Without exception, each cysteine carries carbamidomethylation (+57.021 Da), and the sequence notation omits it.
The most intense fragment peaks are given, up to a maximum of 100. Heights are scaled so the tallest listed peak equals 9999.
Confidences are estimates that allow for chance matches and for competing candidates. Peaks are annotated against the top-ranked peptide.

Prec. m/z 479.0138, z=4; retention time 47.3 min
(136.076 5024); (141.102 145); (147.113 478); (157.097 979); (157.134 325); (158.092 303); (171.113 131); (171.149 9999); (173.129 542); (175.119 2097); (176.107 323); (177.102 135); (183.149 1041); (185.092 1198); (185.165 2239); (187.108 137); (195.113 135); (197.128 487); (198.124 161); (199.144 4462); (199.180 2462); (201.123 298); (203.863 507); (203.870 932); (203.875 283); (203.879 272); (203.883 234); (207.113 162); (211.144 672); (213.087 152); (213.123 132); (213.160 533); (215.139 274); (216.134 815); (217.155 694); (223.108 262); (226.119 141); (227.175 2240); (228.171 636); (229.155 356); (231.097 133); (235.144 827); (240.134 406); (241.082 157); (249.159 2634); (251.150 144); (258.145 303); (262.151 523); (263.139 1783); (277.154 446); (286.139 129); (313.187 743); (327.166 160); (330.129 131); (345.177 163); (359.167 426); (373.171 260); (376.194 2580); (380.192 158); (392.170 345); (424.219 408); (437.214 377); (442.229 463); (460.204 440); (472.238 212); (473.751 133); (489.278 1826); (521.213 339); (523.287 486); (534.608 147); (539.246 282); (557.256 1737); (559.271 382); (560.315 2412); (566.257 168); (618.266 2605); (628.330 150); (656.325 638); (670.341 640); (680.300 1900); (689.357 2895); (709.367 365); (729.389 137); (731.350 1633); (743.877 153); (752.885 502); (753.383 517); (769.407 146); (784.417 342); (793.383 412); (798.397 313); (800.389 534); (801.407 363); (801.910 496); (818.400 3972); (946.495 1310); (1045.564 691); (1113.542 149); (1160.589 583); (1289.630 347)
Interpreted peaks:
y1	175.119
y2	262.151
y3	376.194
y4	489.278
y5	560.315
y6	689.357
y7	818.400
y8	946.495
y8²⁺	473.751
y9	1045.564
y9²⁺	523.287
y10	1160.589
y11	1289.630
y12²⁺	709.367
y13²⁺	752.885
y14²⁺	801.407
y14³⁺	534.608
b2	199.144
y1-NH3	158.092
y3-NH3	359.167
y7-H2O	800.389
y13-H2O²⁺	743.877
a2	171.149
int. PS-CO	157.097
int. LP-CO	183.149
int. PS	185.092
int. VL-CO	185.165
int. SK-H2O	198.124
int. LP	211.144
int. VL	213.160
int. SK	216.134
int. VK	228.171
int. KE-H2O	240.134
int. KE	258.145
int. PSK	313.187
int. SKE-H2O	327.166
int. EEA	330.129
int. SKE	345.177
int. KED	373.171
int. PSKE	442.229
int. SKED	460.204
int. KEDV	472.238
int. PSKED	557.256
int. PSKEDV	656.325
y13²⁺+i	753.383
y14²⁺+i	801.910
Match: VVLPSKEDVKEEAINSR
Conf.: 0.99
Calculated monoisotopic mass: 1912.0266 Da | Precursor error: -0.2 ppm | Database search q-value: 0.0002 | Order not shown by the fragments: none

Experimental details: Cleaved with trypsin. Analysis was carried out on Q Exactive.